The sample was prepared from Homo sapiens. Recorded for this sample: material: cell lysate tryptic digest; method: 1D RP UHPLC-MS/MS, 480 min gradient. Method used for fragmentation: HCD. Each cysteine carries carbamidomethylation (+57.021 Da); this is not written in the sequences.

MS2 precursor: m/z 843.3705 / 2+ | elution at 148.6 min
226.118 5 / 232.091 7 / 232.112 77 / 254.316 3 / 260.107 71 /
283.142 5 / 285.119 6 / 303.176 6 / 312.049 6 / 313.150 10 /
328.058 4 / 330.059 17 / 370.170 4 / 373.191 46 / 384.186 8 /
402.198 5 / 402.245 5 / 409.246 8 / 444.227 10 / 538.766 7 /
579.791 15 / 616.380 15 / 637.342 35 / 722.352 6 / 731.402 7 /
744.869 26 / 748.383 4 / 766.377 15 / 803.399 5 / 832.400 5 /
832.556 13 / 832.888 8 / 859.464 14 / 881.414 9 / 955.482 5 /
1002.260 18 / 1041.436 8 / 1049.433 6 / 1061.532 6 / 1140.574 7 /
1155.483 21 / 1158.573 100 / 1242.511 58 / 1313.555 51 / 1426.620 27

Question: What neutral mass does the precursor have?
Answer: The expression (m/z − 1.00728) × 2 evaluates to 1684.726 Da.

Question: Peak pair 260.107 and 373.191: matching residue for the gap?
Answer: Gap of 113.084 observed, consistent with residue mass 113.084 for leucine or isoleucine (L/I).

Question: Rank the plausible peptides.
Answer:
- CVLASNCDEPMYVK, 0.99

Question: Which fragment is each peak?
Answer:
232.112 → a2
260.107 → b2
373.191 → b3
409.246 → y3
444.227 → b4
637.342 → y5
748.383 → y6-H2O
766.377 → y6
881.414 → y7
1041.436 → y8
1155.483 → y9
1242.511 → y10
1313.555 → y11
1426.620 → y12

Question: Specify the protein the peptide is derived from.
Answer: Small ribosomal subunit protein eS12 (RPS12, P25398), residues 50 to 63.